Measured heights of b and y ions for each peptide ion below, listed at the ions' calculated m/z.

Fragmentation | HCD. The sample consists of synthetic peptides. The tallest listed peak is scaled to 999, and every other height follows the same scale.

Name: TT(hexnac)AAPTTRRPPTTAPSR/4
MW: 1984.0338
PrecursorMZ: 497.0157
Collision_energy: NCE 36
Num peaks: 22
175.119 270 y(1)
359.204 80 y(3)
365.198 70 y(7)(2+)
413.725 160 y(8)(2+)
430.241 30 y(4)
479.936 170 y(13)(3+)
491.775 40 y(9)(2+)
503.615 150 y(14)(3+)
519.274 80 b(13)(3+)
527.294 440 y(15)(3+)
531.289 70 y(5)
569.826 20 y(10)(2+)
575.304 20 b(15)(3+)
580.307 999 b(9)(2+)
632.336 100 y(6)
677.360 70 b(11)(2+)
719.400 270 y(13)(2+)
729.389 90 y(7)
754.918 80 y(14)(2+)
790.437 350 y(15)(2+)
813.926 110 b(14)(2+)
826.442 380 y(8)

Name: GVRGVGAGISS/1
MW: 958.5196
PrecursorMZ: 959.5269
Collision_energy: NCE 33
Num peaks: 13
157.097 130 b(2)
193.082 140 y(2)
313.198 999 b(3)
370.220 140 b(4)
434.225 110 y(5)
469.288 180 b(5)
491.246 210 y(6)
526.310 140 b(6)
647.336 220 y(8)
654.368 210 b(8)
767.452 150 b(9)
803.437 140 y(9)
854.484 470 b(10)

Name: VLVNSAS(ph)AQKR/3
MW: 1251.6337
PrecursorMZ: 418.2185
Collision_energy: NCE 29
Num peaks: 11
175.119 450 y(1)
213.160 999 b(2)
303.214 170 y(2)
431.272 80 y(3)
471.214 460 y(8)(2+)
502.310 200 y(4)
520.748 310 y(9)(2+)
577.290 170 y(10)(2+)
669.308 170 y(5)
827.377 170 y(7)
941.420 190 y(8)

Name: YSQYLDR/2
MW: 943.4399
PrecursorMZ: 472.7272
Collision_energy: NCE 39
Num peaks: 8
175.119 999 y(1)
251.103 90 b(2)
290.146 290 y(2)
379.161 150 b(3)
403.230 450 y(3)
566.293 769 y(4)
694.352 390 y(5)
781.384 799 y(6)

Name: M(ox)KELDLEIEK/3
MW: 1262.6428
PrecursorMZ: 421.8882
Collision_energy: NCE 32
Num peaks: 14
147.113 999 y(1)
276.155 619 y(2)
316.187 40 y(5)(2+)
317.149 110 b(5)(2+)
373.691 20 b(6)(2+)
389.239 879 y(3)
405.180 440 b(3)
438.213 40 b(7)(2+)
518.282 939 y(4)
558.811 30 y(9)(2+)
631.366 330 y(5)
633.291 689 b(5)
746.375 190 b(6)
875.418 50 b(7)

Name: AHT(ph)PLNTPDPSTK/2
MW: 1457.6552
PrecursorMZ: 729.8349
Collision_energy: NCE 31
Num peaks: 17
147.113 90 y(1)
209.103 749 b(2)
248.160 130 y(2)
335.193 60 y(3)
390.117 300 b(3)
432.245 999 y(4)
600.254 60 b(5)
644.325 210 y(6)
694.316 80 y(12)(2+)
714.297 50 b(6)
745.373 140 y(7)
815.345 50 b(7)
859.416 160 y(8)
972.500 30 y(9)
1027.424 180 b(9)
1069.552 889 y(10)
1250.566 30 y(11)